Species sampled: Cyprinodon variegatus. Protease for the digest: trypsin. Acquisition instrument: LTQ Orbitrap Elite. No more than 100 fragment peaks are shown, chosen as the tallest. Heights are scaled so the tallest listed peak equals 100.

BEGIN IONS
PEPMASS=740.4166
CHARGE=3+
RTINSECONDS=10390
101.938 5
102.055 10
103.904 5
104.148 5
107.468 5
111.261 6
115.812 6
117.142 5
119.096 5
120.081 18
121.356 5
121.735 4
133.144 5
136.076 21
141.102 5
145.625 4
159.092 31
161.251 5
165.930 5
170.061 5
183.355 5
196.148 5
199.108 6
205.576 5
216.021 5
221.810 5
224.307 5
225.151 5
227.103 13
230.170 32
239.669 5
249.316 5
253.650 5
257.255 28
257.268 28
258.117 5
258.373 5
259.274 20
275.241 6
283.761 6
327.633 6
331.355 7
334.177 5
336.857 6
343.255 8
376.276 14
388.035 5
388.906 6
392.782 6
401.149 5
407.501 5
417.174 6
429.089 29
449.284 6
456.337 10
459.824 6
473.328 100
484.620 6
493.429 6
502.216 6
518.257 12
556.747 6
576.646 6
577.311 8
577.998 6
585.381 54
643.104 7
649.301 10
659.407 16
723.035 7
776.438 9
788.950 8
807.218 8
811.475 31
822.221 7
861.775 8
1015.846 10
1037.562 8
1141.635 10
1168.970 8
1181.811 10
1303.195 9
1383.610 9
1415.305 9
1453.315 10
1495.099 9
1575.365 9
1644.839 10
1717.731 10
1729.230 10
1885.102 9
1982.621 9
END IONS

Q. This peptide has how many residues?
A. The peptide has 15 residues.

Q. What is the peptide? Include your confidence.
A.
* (tmt)-LLEPELSEYSGIWPK(tmt) - very high, 99%

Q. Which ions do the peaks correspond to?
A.
* 376.276 = y1
* 473.328 = y2
* 659.407 = y3
* 343.255 = b1
* 456.337 = b2
* 585.381 = b3
* 811.475 = b5
* 102.055 = E immonium
* 136.076 = Y immonium
* 159.092 = W immonium
* 230.170 = cleaved tag

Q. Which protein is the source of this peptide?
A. Vitellogenin domain-containing protein (A0A3Q2FF28), residues 65 to 79.

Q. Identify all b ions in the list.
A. b1, b2, b3 and b5.

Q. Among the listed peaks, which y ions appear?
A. y1, y2 and y3.

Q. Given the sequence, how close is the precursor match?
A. The error is -0.5 ppm, given a calculated m/z of 740.4170.